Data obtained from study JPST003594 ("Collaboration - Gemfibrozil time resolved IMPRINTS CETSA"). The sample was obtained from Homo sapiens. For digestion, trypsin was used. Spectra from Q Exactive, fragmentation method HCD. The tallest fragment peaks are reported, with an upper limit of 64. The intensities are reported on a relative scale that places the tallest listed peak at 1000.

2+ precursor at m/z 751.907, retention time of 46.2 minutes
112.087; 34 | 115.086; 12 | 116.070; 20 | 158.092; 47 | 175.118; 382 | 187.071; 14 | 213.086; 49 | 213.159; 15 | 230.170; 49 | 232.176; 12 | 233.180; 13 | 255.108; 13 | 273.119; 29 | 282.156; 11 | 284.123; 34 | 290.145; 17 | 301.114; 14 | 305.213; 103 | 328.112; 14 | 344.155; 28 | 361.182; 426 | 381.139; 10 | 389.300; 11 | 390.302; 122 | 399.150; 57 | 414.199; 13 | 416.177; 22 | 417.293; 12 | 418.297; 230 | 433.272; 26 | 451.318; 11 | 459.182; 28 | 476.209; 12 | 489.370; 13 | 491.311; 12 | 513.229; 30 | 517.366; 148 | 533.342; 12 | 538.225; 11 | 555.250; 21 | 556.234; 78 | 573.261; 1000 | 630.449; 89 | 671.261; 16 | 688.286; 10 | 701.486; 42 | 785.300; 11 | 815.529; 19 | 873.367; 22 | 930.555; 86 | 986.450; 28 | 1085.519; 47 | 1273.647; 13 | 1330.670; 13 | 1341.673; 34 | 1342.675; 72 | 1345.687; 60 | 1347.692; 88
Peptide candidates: {"(tmtpro)-IVLANDPDADR": "very strong"}
Modified residues: a TMTpro tag on the N-terminus | Elemental formula: C58[13C]7H108N16[15N]2O22 | Monoisotopic mass: 1501.8061 Da | Bonds covered: 10 of 10 | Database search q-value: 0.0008 | Protein's organism: Homo sapiens | Order not shown by the fragments: none
Fragment ions:
mz,ion
573.261,y5
361.182,y3
175.118,y1
418.297,b1
517.366,b2
390.302,a1
305.213,whole tag
630.449,b3
930.555,b6
556.234,y5-NH3
399.150,int(DPDA)
213.086,int(DP)
158.092,y1-NH3
1085.519,y10
701.486,b4
112.087,immonium R-NH3
284.123,int(PDA)
273.119,y2-NH3
344.155,y3-NH3
459.182,y4-NH3
986.450,y9
873.367,y8
555.250,y5-H2O
815.529,b5
290.145,y2
671.261,y6-NH3
213.159,int(VL)
187.071,int(DA)
301.114,int(AND)
328.112,int(DPD)
414.199,int(LAND)
489.370,a2
476.209,y4
785.300,y7-NH3
688.286,y6